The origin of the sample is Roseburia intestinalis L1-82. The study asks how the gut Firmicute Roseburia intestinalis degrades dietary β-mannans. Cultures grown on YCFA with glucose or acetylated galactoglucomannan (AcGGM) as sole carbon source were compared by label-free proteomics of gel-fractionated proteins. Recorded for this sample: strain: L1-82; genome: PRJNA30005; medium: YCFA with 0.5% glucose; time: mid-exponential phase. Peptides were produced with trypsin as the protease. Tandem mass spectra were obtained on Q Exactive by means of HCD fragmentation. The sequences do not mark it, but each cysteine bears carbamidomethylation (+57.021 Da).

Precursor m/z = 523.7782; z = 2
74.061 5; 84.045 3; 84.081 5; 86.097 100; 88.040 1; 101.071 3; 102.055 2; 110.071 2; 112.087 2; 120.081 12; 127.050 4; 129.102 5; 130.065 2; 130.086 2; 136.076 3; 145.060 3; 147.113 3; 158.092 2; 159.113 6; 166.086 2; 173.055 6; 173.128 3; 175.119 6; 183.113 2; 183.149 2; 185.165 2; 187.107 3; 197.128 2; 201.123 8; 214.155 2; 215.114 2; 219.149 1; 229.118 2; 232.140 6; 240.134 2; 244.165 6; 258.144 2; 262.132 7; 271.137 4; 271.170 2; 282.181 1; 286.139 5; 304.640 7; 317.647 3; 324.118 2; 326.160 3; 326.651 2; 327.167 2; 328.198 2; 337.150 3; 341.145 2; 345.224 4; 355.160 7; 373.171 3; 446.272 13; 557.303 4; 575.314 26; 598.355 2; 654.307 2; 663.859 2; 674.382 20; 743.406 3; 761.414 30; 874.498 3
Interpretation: GDLSVETLGR, 99%
Modifications: none
Elemental formula: C43H75N13O17
Mass error: +1.4 ppm
Matched intensity: 73%
Protein: Glucose-1-phosphate thymidylyltransferase (rfbA, C7G9J9)
Measured neutral mass: 1045.542 Da
Marked peaks: 74.06 [imm T]; 84.05 [imm E-H2O]; 86.10 [imm L/I]; 88.04 [imm D]; 102.06 [imm E]; 112.09 [imm R-NH3]; 145.06 [a2]; 158.09 [y1-NH3]; 159.11 [int. SV-CO]; 173.06 [b2]; 173.13 [int. LS-CO]; 175.12 [y1]; 183.11 [int. LS-H2O]; 187.11 [int. SV]; 201.12 [int. LS]; 215.11 [y2-NH3]; 229.12 [int. DL]; 232.14 [y2]; 258.14 [a3]; 286.14 [b3]; 328.20 [y3-NH3]; 345.22 [y3]; 355.16 [b4-H2O]; 373.17 [b4]; 446.27 [y4]; 557.30 [y5-H2O]; 575.31 [y5]; 674.38 [y6]; 743.41 [y7-H2O]; 761.41 [y7]; 874.50 [y8]